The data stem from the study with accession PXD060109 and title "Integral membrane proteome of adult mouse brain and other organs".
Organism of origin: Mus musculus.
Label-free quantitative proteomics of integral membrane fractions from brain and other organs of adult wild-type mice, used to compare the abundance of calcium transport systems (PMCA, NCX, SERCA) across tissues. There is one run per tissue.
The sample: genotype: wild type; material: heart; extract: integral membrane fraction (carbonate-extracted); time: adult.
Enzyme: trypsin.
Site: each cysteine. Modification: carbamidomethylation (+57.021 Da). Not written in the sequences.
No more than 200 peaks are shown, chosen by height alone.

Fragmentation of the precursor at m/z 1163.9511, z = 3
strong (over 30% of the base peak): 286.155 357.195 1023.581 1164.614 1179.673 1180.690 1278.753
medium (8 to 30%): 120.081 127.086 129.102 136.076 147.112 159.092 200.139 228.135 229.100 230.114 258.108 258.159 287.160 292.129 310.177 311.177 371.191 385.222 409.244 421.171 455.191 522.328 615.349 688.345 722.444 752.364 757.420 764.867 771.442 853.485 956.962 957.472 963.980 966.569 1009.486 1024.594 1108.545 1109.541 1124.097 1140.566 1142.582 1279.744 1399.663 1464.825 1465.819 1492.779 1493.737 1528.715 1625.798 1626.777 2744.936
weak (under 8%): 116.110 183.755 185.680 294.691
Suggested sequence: VWVPMKPYYTQVYQEIWVGVGLMSLIVYK (prob. 0.99)
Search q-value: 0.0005
Protein match: ATP synthase F(0) complex subunit j, mitochondrial (Atp5mj, P56379)
Organism: Mus musculus
Order not shown by the fragments: V1-W2, P4-V12, Y13-E15, G19-V20, S24-L25
Explained peaks: 147.112 y1, 310.177 y2, 409.244 y3, 522.328 y4, 722.444 y6, 853.485 y7, 966.569 y8, 1023.581 y9, 1179.673 y11, 1278.753 y12, 1464.825 y13, 286.155 b2, 385.222 b3, 1492.779 b12, 956.962 b15(2+), 129.102 y1-18, 688.345 b11-18(2+), 258.159 a2, 200.139 internal QV-28, 228.135 internal QV, 229.100 internal PM, 230.114 internal TQ, 258.108 internal QE, 292.129 internal YQ, 357.195 internal PMK, 371.191 internal QEI, 421.171 internal YQE, 752.364 internal PYYTQV, 136.076 immonium Y, 159.092 immonium W, 287.160 b2 isotope, 311.177 y2 isotope, 957.472 b15(2+) isotope, 1024.594 y9 isotope, 1465.819 y13 isotope